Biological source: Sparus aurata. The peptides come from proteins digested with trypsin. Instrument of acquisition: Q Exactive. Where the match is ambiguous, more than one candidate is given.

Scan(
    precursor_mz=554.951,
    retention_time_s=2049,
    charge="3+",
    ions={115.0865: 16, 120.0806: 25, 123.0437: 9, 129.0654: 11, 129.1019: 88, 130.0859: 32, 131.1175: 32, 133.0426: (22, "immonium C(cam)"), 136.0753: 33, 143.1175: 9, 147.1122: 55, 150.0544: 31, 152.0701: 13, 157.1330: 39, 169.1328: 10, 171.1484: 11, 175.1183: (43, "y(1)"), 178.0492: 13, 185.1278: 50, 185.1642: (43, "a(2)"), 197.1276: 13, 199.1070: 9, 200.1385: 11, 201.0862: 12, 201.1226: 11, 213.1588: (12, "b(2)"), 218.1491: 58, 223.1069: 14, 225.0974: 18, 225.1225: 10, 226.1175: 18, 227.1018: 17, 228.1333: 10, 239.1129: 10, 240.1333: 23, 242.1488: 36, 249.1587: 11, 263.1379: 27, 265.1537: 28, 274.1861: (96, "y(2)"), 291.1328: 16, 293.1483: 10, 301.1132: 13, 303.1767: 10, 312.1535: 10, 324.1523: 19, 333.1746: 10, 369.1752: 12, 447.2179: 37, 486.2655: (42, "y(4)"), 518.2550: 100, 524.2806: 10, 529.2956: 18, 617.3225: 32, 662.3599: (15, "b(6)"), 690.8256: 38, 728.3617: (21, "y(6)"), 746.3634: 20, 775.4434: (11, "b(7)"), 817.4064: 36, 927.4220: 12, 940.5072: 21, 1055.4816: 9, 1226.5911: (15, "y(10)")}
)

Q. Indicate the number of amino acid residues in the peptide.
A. Residue count: 14.

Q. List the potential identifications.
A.
1. IVSHPQLC[Carbamidomethyl]NQPDVR (99%)

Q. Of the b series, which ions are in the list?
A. b2, b6 and b7.